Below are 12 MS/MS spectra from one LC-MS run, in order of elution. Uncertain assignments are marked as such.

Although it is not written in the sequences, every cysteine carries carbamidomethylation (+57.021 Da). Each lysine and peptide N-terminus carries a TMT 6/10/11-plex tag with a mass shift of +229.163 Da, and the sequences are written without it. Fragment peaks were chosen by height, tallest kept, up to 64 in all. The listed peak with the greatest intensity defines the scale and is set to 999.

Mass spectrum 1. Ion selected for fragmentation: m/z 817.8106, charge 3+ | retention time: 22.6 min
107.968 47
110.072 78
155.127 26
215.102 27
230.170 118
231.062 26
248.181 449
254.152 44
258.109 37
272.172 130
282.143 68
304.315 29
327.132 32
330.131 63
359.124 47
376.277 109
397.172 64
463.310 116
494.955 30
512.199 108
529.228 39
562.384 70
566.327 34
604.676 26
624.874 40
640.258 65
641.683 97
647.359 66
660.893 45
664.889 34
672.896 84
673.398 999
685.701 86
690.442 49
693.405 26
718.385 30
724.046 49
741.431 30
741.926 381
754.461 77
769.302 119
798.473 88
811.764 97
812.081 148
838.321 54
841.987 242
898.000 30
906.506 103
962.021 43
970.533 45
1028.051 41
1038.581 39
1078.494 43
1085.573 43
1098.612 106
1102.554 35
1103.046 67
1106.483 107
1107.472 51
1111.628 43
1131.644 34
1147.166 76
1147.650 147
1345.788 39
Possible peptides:
  TAEQKDETLKEDK	toss-up
Fragment matches:
230.170 → tag ion
376.277 → y1
566.327 → b6(2+)
660.893 → y7(2+)
1038.581 → b12(2+)
1131.644 → b6

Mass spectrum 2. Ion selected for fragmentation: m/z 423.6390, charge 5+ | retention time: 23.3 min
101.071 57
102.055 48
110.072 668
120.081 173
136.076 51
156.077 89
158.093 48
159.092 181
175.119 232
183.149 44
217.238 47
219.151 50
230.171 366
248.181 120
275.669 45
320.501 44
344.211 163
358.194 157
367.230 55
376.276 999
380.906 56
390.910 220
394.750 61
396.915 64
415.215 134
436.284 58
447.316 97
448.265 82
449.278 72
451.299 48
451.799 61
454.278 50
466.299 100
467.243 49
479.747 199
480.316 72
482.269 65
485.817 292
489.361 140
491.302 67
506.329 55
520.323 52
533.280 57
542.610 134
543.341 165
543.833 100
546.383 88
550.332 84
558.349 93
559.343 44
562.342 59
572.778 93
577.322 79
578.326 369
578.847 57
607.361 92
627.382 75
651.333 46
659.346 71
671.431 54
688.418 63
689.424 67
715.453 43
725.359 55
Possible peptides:
  NPHHWGADVRPEIK	near certain
Molecular formula: C90[13C]8H150N26[15N]2O24; Intensity explained: 57%; Bond coverage: 10 of 13
Fragment matches:
102.055 → E immonium
110.072 → H immonium
159.092 → W immonium
230.171 → tag ion
344.211 → b1
358.194 → b4(2+)
376.276 → y1
415.215 → b9(3+)
436.284 → y5(2+)
467.243 → b10(3+)
479.747 → b6(2+)
482.269 → VRPE internal
485.817 → y6(2+)
489.361 → y2
542.610 → b12(3+)
550.332 → a3
572.778 → b8(2+)
578.326 → b3
578.847 → y8(2+)
607.361 → y9(2+)
715.453 → y4

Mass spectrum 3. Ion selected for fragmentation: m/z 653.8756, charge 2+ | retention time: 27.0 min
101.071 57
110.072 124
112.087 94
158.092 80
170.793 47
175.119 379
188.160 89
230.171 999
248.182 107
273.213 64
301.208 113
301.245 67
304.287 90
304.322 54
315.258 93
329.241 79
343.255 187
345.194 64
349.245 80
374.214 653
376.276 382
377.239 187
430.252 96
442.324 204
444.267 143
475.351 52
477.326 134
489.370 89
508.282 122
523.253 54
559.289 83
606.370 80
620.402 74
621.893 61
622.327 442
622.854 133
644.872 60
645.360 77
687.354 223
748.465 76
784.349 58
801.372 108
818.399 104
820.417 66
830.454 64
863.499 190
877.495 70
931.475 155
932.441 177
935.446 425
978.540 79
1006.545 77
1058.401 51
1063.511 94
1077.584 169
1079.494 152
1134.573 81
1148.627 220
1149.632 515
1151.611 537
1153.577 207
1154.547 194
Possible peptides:
  AEEQMLK	near certain
Molecular formula: C51[13C]8H101N11[15N]2O17S; Intensity explained: 28%; Bond coverage: 6 of 6
Fragment matches:
101.071 → Q immonium
230.171 → tag ion
273.213 → a1
301.208 → b1
376.276 → y1
430.252 → b2
559.289 → b3
620.402 → y3
644.872 → precursor-H2O(2+)
645.360 → precursor-NH3(2+)
687.354 → b4
748.465 → y4
801.372 → b5-NH3
818.399 → b5
877.495 → y5
931.475 → b6
1006.545 → y6

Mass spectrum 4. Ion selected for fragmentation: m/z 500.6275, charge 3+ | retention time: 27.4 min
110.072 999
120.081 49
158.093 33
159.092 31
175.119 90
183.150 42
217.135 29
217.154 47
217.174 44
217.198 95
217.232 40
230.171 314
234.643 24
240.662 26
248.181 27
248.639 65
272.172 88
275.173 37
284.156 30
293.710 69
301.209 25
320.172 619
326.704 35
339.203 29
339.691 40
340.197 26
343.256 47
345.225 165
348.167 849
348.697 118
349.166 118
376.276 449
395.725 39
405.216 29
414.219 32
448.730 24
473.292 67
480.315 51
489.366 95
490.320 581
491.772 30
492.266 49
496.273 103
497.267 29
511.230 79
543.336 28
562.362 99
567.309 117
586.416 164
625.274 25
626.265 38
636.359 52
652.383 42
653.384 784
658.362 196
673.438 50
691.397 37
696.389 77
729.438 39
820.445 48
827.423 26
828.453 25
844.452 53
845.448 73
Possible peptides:
  IHSEMSPLK	near certain
Molecular formula: C61[13C]8H116N14[15N]2O18S; Intensity explained: 34%; Bond coverage: 7 of 8
Fragment matches:
110.072 → H immonium
230.171 → tag ion
240.662 → b2(2+)
275.173 → b3-H2O(2+)
293.710 → y3(2+)
339.691 → b4-H2O(2+)
343.256 → b1
348.697 → b4(2+)
376.276 → y1
405.216 → b5-H2O(2+)
414.219 → b5(2+)
448.730 → b6-H2O(2+)
480.315 → b2
489.366 → y2
586.416 → y3
673.438 → y4
696.389 → b4
827.423 → b5

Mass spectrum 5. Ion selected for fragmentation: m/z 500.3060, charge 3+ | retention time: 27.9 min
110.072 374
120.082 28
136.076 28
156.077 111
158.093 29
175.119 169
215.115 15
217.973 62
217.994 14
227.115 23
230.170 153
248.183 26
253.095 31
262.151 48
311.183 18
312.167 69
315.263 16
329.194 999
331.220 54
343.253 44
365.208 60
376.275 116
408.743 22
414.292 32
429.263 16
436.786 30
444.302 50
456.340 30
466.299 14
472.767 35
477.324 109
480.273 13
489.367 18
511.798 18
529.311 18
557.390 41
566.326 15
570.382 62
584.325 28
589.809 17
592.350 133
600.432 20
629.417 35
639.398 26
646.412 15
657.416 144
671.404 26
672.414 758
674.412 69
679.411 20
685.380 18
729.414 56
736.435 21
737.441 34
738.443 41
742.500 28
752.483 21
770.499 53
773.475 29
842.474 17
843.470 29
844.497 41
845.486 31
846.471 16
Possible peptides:
  IINSIHDTK	near certain
Molecular formula: C61[13C]8H117N15[15N]2O19; Intensity explained: 31%; Bond coverage: 8 of 8
Fragment matches:
110.072 → H immonium
230.170 → tag ion
315.263 → a1
343.253 → b1
365.208 → y4(2+)
376.275 → y1
456.340 → b2
477.324 → y2
511.798 → b7(2+)
570.382 → b3
592.350 → y3
629.417 → a4
639.398 → b4-H2O
657.416 → b4
729.414 → y4
742.500 → a5
752.483 → b5-H2O
770.499 → b5

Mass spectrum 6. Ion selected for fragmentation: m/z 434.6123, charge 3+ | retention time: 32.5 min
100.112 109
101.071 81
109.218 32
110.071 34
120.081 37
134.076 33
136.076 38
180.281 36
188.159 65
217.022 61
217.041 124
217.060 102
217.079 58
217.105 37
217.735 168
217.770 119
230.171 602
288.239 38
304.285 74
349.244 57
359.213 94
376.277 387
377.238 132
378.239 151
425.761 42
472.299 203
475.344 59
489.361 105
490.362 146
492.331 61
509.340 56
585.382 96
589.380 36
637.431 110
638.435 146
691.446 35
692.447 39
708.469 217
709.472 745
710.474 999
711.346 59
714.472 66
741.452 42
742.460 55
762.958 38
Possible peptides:
  ELIQNVK	very likely
Molecular formula: C53[13C]8H106N12[15N]2O16; Intensity explained: 25%; Bond coverage: 5 of 6
Fragment matches:
101.071 → Q immonium
230.171 → tag ion
359.213 → b1
376.277 → y1
472.299 → b2
475.344 → y2
585.382 → b3

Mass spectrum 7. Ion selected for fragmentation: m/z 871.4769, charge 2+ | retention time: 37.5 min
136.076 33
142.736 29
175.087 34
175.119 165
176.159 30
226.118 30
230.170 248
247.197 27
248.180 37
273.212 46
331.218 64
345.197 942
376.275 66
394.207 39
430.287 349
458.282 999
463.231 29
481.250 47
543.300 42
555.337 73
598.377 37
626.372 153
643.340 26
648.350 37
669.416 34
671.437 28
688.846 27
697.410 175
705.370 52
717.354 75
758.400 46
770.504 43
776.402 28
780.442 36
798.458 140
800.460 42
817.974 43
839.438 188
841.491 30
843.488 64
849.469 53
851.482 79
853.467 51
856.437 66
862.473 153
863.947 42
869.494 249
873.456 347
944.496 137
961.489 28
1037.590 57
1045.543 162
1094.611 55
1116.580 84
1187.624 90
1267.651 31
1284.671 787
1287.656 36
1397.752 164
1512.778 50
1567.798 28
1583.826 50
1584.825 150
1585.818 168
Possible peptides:
  DLPAATAPAGPASFAR	near certain
Molecular formula: C75[13C]4H125N20[15N]O23; Intensity explained: 78%; Bond coverage: 11 of 15
Fragment matches:
175.119 → y1
226.118 → PAG internal
230.170 → tag ion
345.197 → b1
394.207 → PAGPA internal
430.287 → a2
458.282 → b2
463.231 → y4-NH3
555.337 → b3
598.377 → a4
626.372 → b4
648.350 → y6
669.416 → a5
697.410 → b5
705.370 → y7
758.400 → y8-H2O
776.402 → y8
780.442 → b6-H2O
798.458 → b6
851.482 → b7-H2O
856.437 → y9-NH3
862.473 → precursor-H2O(2+)
869.494 → b7
873.456 → y9
944.496 → y10
1037.590 → b9
1045.543 → y11
1094.611 → b10
1116.580 → y12
1187.624 → y13
1267.651 → y14-NH3
1284.671 → y14
1397.752 → y15

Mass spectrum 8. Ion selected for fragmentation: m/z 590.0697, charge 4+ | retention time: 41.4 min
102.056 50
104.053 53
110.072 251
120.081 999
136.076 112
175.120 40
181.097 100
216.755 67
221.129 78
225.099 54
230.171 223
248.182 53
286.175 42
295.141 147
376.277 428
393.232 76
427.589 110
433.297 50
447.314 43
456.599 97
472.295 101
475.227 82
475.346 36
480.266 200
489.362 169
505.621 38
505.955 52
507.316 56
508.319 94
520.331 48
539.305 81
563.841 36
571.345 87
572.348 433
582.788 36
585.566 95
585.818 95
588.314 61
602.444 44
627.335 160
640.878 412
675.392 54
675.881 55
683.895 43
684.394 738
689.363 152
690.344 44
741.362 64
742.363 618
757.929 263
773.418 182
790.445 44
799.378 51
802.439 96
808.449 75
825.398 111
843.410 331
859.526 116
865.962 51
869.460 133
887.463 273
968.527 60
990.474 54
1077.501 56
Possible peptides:
  YSFDTFSHQRPCLLK	near certain
Molecular formula: C102[13C]8H167N25[15N]2O28S; Intensity explained: 75%; Bond coverage: 13 of 14
Fragment matches:
110.072 → H immonium
120.081 → F immonium
136.076 → Y immonium
225.099 → SH internal
230.171 → tag ion
376.277 → y1
393.232 → b1
427.589 → y8(3+)
456.599 → y9(3+)
480.266 → b2
489.362 → y2
505.621 → y10(3+)
505.955 → y10(3+) M+1
508.319 → y6(2+)
539.305 → y11(3+)
563.841 → y7-NH3(2+)
572.348 → y7(2+)
585.566 → precursor-H2O(4+)
585.818 → precursor-H2O(4+) M+1
602.444 → y3
627.335 → b3
640.878 → y8(2+)
675.392 → y9-H2O(2+)
675.881 → y9-NH3(2+)
684.394 → y9(2+)
741.362 → b10-NH3(2+)
742.363 → b4
757.929 → y10(2+)
808.449 → y11(2+)
825.398 → b5-H2O
843.410 → b5
859.526 → y5
865.962 → y12(2+)
990.474 → b6
1077.501 → b7

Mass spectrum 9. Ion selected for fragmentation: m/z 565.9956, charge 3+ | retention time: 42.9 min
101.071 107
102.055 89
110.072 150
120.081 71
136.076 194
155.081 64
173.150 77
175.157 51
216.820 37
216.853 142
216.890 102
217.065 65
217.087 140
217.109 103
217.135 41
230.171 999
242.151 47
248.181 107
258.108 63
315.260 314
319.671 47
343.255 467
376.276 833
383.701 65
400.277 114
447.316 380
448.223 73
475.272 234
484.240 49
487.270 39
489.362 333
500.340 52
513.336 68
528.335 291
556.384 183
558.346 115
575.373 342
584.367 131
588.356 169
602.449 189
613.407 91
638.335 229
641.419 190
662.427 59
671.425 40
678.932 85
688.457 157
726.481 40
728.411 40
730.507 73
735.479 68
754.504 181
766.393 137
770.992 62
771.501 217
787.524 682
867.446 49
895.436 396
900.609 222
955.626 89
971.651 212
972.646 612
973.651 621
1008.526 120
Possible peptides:
  SSAYQELLQAK	near certain
Molecular formula: C70[13C]8H128N16[15N]2O23; Intensity explained: 37%; Bond coverage: 8 of 10
Fragment matches:
101.071 → Q immonium
102.055 → E immonium
136.076 → Y immonium
230.171 → tag ion
376.276 → y1
447.316 → y2
475.272 → b3
558.346 → y3-NH3
575.373 → y3
638.335 → b4
671.425 → y4-NH3
688.457 → y4
766.393 → b5
867.446 → a6
895.436 → b6
1008.526 → b7

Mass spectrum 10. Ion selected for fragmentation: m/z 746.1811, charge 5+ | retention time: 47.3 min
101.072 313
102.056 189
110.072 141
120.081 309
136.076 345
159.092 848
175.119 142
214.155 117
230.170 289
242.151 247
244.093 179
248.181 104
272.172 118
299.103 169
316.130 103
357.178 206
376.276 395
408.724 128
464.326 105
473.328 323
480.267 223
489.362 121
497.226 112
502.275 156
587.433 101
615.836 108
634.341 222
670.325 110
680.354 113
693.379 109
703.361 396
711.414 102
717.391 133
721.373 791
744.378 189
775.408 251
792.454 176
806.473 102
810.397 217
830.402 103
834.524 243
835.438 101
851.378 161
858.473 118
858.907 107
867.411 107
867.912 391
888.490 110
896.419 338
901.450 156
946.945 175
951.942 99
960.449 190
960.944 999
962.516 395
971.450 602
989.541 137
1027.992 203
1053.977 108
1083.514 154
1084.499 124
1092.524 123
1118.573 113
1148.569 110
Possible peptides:
  YSPGSLQILDQLQLPEHCHYETLSSVQQAR	very likely
Molecular formula: C160[13C]4H257N44[15N]O52S; Intensity explained: 40%; Bond coverage: 13 of 29
Fragment matches:
101.072 → Q immonium
102.056 → E immonium
110.072 → H immonium
136.076 → Y immonium
175.119 → y1
230.170 → tag ion
357.178 → LDQ internal
480.267 → b2
502.275 → y4
634.341 → b4
693.379 → a5
703.361 → b5-H2O
721.373 → b5
775.408 → y7
888.490 → y8
962.516 → b7
971.450 → y16(2+)
989.541 → y9
1027.992 → y17(2+)
1083.514 → y18-NH3(2+)
1118.573 → y10
1148.569 → y19(2+)

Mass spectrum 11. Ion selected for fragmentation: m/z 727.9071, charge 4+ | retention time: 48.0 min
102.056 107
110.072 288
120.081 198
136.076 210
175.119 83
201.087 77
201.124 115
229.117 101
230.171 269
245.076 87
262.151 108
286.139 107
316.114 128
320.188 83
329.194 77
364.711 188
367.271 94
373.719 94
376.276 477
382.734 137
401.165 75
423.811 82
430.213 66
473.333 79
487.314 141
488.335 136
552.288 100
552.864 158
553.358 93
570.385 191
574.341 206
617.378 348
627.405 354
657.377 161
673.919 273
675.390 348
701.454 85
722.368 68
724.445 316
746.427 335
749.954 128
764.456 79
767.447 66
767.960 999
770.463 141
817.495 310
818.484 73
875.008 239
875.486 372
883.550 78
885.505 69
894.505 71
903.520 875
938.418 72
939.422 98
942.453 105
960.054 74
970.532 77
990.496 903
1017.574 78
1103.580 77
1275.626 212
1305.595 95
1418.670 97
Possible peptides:
  GSLSTAEDLGDVSTLEEELKK	near certain
Molecular formula: C117[13C]12H217N26[15N]3O45; Intensity explained: 65%; Bond coverage: 17 of 20
Fragment matches:
102.056 → E immonium
201.087 → AE internal
201.124 → SL internal
229.117 → DL internal
230.171 → tag ion
245.076 → ED internal
286.139 → DLG internal
316.114 → AED internal
367.271 → y2(2+)
376.276 → y1
401.165 → DLGD internal
423.811 → y3(2+)
487.314 → b3
488.335 → y4(2+)
574.341 → b4
617.378 → y6(2+)
657.377 → b5-H2O
673.919 → y7(2+)
675.390 → b5
724.445 → y8(2+)
746.427 → b6
767.960 → y9(2+)
817.495 → y10(2+)
875.008 → y11(2+)
894.505 → y12-H2O(2+)
903.520 → y12(2+)
960.054 → y13(2+)
990.496 → b8
1017.574 → y14(2+)
1103.580 → b9
1275.626 → b11

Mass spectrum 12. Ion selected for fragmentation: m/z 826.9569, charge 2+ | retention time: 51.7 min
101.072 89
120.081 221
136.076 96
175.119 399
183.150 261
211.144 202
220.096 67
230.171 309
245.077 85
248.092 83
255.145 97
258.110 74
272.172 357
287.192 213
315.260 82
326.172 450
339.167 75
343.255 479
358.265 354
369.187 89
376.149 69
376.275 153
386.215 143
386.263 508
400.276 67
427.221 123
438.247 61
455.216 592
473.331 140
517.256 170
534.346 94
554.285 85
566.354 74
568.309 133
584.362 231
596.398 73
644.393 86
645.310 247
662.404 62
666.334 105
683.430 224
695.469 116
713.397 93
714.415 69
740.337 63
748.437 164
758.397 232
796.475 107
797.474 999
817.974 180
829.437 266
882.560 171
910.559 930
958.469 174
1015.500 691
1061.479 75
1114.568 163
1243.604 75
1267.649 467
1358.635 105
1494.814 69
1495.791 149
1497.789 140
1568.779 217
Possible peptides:
  GVPLVYEAFSWR	near certain
Molecular formula: C77[13C]4H118N17[15N]O19; Intensity explained: 22%; Bond coverage: 6 of 11
Fragment matches:
120.081 → F immonium
136.076 → Y immonium
175.119 → y1
230.171 → tag ion
287.192 → b1
358.265 → a2
386.263 → b2
596.398 → b4
666.334 → y5
695.469 → b5
1267.649 → y10
Looks chimeric with: IPGSVNIPLDEVGEALQMNPR (3+), giving y2 272.172, y3 386.215, y4 517.256, b4 584.362, y5 645.310, b5 683.430, y6 758.397, b6 797.474, y7 829.437, b7 910.559, y9 1015.500, y10 1114.568, y11 1243.604, y12 1358.635, y14 1568.779

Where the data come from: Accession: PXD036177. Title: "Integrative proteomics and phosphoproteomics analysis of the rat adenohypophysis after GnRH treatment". Sample: Rattus norvegicus. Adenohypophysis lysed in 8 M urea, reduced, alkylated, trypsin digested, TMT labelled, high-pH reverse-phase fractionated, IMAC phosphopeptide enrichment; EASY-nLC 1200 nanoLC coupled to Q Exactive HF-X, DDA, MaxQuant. The sample: material: adenohypophysis; multiplexed conditions: negative control and GnRH (gonadorelin) treated. Protease: trypsin. Acquired with HCD fragmentation.